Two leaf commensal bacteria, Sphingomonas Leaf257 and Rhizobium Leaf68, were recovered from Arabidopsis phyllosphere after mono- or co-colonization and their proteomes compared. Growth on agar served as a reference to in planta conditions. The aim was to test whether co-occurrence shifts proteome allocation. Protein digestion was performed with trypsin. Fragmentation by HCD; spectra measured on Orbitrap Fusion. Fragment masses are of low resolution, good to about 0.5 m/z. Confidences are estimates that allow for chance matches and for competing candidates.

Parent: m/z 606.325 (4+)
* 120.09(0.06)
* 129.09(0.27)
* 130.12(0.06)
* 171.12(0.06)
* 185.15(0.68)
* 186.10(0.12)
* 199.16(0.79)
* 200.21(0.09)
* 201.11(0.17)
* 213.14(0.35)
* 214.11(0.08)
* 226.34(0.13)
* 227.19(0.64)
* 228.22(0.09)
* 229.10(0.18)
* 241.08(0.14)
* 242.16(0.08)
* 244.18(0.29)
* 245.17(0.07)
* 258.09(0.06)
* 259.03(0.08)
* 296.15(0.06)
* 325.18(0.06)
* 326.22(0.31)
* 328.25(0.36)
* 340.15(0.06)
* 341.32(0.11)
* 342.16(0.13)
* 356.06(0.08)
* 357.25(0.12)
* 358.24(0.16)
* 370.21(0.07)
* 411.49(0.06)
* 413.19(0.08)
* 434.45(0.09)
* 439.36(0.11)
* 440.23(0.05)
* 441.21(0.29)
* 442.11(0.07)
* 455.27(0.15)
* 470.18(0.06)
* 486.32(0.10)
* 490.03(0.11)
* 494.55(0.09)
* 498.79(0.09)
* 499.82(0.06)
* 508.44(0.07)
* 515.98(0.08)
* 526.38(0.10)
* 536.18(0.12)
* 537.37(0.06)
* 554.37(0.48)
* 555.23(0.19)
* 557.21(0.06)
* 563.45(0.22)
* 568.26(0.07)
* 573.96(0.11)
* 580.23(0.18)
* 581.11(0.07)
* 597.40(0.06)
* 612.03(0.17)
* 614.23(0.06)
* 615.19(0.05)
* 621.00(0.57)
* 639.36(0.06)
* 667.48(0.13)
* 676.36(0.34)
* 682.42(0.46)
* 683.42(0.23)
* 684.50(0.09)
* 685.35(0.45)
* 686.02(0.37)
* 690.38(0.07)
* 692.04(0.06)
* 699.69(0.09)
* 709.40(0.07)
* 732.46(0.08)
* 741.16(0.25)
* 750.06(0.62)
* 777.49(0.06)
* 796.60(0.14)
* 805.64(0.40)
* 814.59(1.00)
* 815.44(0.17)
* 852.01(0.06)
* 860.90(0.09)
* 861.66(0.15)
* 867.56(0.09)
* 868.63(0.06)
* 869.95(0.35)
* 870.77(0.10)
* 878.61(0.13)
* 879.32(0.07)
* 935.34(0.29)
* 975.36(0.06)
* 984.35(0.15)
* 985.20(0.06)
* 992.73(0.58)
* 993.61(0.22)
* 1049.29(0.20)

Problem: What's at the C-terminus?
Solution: Lysine, symbol K.

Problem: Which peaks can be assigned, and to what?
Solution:
244.18,y_2+ +PK
358.24,y_3+ +N
486.32,y_4+ +K
682.42,y_6+ +PV
867.56,y_8+ +GK
434.45,y_8++
498.79,y_9++ +E
563.45,y_10++ +E
621.00,y_11++ +D
685.35,y_12++ +E
750.06,y_13++ +E
814.59,y_14++ +E
878.61,y_15++ +Q
992.73,y_17++ +DL
1049.29,y_18++ +I
227.19,b_2+ +IL
326.22,b_3+ +V
439.36,b_4+ +I
554.37,b_5+ +D
667.48,b_6+ +L
129.09,y_1-H2O+
777.49,b_7-H2O+
199.16,a_2+
526.38,a_5+
555.23,b_5+ isotope
683.42,y_6+ isotope

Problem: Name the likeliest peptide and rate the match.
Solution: ILVIDLQEEEDEEGKPVKNPK (confidence 0.99)

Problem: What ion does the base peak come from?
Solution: m/z 814.59 is assigned as y_14++, that is, the last 14 residues (EEEDEEGKPVKNPK), charge 2+.

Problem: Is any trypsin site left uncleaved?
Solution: The chain stayed uncut after K18, which makes 1.

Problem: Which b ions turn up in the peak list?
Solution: b2, b3, b4, b5 and b6.

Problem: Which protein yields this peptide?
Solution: Peptide deformylase (def, A0A147J3V6, Sphingomonas sanguinis), residues 58 to 78.